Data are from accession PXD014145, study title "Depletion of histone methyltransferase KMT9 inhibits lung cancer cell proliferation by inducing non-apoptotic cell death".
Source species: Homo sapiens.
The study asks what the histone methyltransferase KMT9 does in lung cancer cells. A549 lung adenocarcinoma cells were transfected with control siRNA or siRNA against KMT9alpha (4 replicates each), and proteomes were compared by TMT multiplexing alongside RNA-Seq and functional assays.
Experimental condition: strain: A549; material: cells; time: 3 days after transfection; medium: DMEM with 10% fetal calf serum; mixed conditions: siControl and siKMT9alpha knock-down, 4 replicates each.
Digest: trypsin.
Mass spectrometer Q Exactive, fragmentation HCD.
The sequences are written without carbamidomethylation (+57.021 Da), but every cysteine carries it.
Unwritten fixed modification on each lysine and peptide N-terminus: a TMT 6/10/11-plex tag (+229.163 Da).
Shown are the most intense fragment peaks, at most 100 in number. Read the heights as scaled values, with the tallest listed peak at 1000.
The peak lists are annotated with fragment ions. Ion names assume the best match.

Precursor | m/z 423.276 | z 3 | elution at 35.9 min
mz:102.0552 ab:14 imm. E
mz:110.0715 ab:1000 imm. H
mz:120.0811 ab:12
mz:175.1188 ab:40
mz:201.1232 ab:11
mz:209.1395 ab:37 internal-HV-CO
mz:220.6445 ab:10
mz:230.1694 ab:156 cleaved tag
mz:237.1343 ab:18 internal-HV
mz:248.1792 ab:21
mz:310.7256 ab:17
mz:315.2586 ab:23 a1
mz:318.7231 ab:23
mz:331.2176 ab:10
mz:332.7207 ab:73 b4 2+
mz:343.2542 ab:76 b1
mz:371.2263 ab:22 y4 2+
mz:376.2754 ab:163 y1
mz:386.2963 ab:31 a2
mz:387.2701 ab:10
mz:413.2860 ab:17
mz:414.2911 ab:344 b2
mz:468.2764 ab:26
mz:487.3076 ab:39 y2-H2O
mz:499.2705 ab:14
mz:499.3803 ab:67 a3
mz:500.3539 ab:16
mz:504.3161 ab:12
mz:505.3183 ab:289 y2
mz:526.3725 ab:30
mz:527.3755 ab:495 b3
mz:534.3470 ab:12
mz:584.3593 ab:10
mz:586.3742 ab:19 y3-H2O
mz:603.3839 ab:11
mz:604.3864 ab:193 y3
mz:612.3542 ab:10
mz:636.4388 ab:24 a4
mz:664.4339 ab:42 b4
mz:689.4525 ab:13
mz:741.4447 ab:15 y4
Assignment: LALHVEK
ID confidence: 99%
Molecular formula: C53[13C]8H104N12[15N]2O14; Calculated mass: 1266.8066 Da; Explained intensity: 91%; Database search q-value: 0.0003; Precursor neutral mass: 1266.806 Da